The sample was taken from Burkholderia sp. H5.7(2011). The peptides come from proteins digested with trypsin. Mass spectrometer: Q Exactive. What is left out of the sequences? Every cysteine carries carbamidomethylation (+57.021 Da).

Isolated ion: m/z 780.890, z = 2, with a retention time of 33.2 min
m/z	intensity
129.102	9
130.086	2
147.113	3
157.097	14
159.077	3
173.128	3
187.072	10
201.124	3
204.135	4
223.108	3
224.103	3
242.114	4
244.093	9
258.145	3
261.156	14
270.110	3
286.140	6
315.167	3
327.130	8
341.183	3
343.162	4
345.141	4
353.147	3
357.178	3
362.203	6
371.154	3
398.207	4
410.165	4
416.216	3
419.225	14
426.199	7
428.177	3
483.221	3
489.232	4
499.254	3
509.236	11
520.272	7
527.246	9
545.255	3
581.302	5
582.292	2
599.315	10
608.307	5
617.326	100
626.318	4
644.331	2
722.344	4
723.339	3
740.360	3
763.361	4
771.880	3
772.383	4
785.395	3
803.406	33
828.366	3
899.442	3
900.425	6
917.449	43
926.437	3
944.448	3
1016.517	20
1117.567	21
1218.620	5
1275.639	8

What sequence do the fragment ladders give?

Precursor m/z 780.890 at 2+ works out to 1559.765 Da neutral mass.

y series read C-terminus first; origin at water plus a proton (19.018):
y1 147.113: +128.095 = K
y2 204.135: +57.022 = G
y3 261.156: +57.021 = G
y4 362.203: +101.047 = T
y5 419.225: +57.022 = G
y6 520.272: +101.047 = T
y7 617.326: +97.054 = P
y8 803.406: +186.080 = W
y9 917.449: +114.043 = N
y10 1016.517: +99.068 = V
y11 1117.567: +101.050 = T
y12 1218.620: +101.053 = T
y13 1275.639: +57.019 = G
The last y ion falls 285.13 short of MH+, which corresponds to a gap that fits E + R, or V + W (order open)

In the b series, reading runs from the N-terminus and begins at a proton (1.007):
b? 157.097: +156.090 = a gap that fits R, or G + V (order open)
b? 286.140: +129.043 = E
b? 343.162: +57.022 = G
b? 545.255: +202.093 = a gap that fits A + M, or T + T (order open)
b? 644.331: +99.076 = V
b? 944.448: +300.117 = a gap that fits H + Y, or N + W (order open)

Together the steps give [156.090]EGTTVNWPTGTGGK, with each open stretch written as its mass.

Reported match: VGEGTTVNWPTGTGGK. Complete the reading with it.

The gap of 156.090 is VG, calculated 156.090.
The whole peptide comes to 1559.758 Da, against 1559.765 measured.

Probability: 99%
Peak labels: 129.102 [a2]; 130.086 [y1-NH3]; 147.113 [y1]; 157.097 [b2]; 159.077 [int(GT)]; 173.128 [int(TV-CO)]; 187.072 [int(GE)]; 201.124 [int(TV)]; 204.135 [y2]; 244.093 [int(GEG)]; 258.145 [a3]; 261.156 [y3]; 286.140 [b3]; 315.167 [a4]; 343.162 [b4]; 345.141 [int(GEGT)]; 357.178 [int(PTGT)]; 362.203 [y4]; 416.216 [int(TTVN)]; 419.225 [y5]; 426.199 [b5-H2O]; 520.272 [y6]; 527.246 [b6-H2O]; 545.255 [b6]; 599.315 [y7-H2O]; 617.326 [y7]; 626.318 [b7-H2O]; 644.331 [b7]; 722.344 [y15-H2O++]; 740.360 [b8-H2O]; 771.880 [parent-H2O++]; 772.383 [parent-H2O++ isotope]; 785.395 [y8-H2O]; 803.406 [y8]; 899.442 [y9-H2O]; 900.425 [y9-NH3]; 917.449 [y9]; 926.437 [b9-H2O]; 944.448 [b9]; 1016.517 [y10]; 1117.567 [y11]; 1218.620 [y12]; 1275.639 [y13]